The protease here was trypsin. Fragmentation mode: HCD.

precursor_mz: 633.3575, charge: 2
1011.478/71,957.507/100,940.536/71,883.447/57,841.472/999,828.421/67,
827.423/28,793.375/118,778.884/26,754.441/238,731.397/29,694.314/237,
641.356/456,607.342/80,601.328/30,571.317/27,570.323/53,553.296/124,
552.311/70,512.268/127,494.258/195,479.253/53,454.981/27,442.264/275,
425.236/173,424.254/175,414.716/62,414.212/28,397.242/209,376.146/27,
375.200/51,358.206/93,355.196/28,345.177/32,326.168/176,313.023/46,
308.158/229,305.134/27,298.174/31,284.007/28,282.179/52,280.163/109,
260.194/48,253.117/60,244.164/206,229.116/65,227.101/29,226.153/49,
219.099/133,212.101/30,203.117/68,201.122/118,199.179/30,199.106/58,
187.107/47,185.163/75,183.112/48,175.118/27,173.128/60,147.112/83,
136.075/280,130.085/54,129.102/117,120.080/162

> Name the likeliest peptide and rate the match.
(pyro)-QTLVSLAQPTPK
Estimated probability: 99%
Also possible: none found

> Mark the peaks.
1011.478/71 [unassigned],957.507/100 [unassigned],940.536/71 [y9],883.447/57 [unassigned],841.472/999 [y8],828.421/67 [unassigned],
827.423/28 [unassigned],793.375/118 [unassigned],778.884/26 [unassigned],754.441/238 [y7],731.397/29 [unassigned],694.314/237 [unassigned],
641.356/456 [y6],607.342/80 [b6-H2O],601.328/30 [unassigned],571.317/27 [unassigned],570.323/53 [y5],553.296/124 [y5-NH3],
552.311/70 [y5-H2O],512.268/127 [b5],494.258/195 [b5-H2O],479.253/53 [unassigned],454.981/27 [unassigned],442.264/275 [y4],
425.236/173 [b4],424.254/175 [y4-H2O],414.716/62 [unassigned],414.212/28 [unassigned],397.242/209 [a4],376.146/27 [unassigned],
375.200/51 [unassigned],358.206/93 [unassigned],355.196/28 [unassigned],345.177/32 [unassigned],326.168/176 [b3],313.023/46 [unassigned],
308.158/229 [b3-H2O],305.134/27 [unassigned],298.174/31 [a3],284.007/28 [unassigned],282.179/52 [unassigned],280.163/109 [unassigned],
260.194/48 [unassigned],253.117/60 [unassigned],244.164/206 [y2],229.116/65 [unassigned],227.101/29 [unassigned],226.153/49 [y2-H2O],
219.099/133 [unassigned],212.101/30 [unassigned],203.117/68 [unassigned],201.122/118 [internal SL],199.179/30 [unassigned],199.106/58 [internal PT],
187.107/47 [internal VS],185.163/75 [unassigned],183.112/48 [internal SL-H2O],175.118/27 [unassigned],173.128/60 [internal SL-CO],147.112/83 [y1],
136.075/280 [unassigned],130.085/54 [y1-NH3],129.102/117 [y1-H2O],120.080/162 [unassigned]

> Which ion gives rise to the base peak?
m/z 841.472 is y8: the last 8 residues (SLAQPTPK), charge 1+.

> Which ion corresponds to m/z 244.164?
The signal at m/z 244.164 corresponds to y2, namely the last 2 residues (PK), charge 1+.

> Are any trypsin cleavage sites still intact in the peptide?
Zero.

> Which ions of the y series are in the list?
y1, y2, y4, y5, y6, y7, y8 and y9.